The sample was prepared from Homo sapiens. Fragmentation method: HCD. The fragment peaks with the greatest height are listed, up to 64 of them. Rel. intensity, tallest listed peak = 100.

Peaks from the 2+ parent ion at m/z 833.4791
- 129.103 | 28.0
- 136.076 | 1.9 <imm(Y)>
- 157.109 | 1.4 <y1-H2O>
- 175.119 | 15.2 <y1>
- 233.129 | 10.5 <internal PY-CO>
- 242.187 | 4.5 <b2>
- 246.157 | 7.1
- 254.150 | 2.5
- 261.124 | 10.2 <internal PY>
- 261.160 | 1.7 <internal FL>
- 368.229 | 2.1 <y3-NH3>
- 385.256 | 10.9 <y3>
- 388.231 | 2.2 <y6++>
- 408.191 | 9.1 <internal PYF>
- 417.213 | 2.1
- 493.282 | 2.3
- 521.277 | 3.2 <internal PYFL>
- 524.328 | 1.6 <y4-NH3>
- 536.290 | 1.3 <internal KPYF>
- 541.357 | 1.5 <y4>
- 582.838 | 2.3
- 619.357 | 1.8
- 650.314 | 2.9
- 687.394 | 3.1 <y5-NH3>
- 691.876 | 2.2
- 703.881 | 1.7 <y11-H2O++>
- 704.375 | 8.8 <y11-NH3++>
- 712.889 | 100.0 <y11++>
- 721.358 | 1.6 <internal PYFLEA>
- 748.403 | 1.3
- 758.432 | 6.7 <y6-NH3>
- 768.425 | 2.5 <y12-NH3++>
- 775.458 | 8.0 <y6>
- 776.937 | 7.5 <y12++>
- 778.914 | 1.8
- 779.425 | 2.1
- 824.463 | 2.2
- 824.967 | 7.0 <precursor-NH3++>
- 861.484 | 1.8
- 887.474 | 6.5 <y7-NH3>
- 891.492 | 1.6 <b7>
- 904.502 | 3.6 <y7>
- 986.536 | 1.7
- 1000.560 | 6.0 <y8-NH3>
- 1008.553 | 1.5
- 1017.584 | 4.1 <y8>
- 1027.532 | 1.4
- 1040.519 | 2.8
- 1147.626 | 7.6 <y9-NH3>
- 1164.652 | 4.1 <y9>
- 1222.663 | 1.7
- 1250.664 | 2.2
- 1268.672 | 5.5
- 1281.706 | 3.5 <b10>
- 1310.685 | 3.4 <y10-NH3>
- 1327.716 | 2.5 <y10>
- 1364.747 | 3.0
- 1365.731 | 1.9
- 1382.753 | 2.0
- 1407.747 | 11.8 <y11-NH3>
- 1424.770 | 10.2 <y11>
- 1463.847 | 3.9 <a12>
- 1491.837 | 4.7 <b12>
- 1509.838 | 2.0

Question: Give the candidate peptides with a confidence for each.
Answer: {"LKPYFLEAYRPIR": "99%"}

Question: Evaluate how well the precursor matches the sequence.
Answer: Taking 833.4774 as the calculated m/z, the error equals +2.0 ppm.